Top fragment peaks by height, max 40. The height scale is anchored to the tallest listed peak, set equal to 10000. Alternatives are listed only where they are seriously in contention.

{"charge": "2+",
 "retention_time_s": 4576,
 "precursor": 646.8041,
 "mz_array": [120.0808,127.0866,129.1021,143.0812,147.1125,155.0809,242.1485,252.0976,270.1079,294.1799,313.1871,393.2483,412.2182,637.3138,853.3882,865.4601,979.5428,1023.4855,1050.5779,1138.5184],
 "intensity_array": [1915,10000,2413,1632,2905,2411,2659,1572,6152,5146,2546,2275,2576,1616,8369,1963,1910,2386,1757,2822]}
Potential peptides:
1) GPDGLSEDEVFK 99%
Modified residues: none; Elemental formula: C56H85N13O22; Cleavages seen: 7 of 11; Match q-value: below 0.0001; Protein: Uncharacterized protein (CHLRE_03g207700v5, A8IX41); Organism: Chlamydomonas reinhardtii; Precursor neutral mass: 1291.594 Da
Fragment matches: {"imm(F)": 120.0808, "a2": 127.0866, "y1-H2O": 129.1021, "y1": 147.1125, "b2": 155.0809, "b3-H2O": 252.0976, "b3": 270.1079, "y2": 294.1799, "y3": 393.2483, "y5": 637.3138, "y7": 853.3882, "y9": 1023.4855, "y10": 1138.5184}

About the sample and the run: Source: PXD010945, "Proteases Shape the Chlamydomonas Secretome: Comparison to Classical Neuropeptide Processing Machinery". Organism(s): Chlamydomonas reinhardtii. The sample: material: soluble secretome of mating gametes; extract: SDS-PAGE gel slice, tryptic digest. For digestion, trypsin was used. The instrument used was Orbitrap Fusion.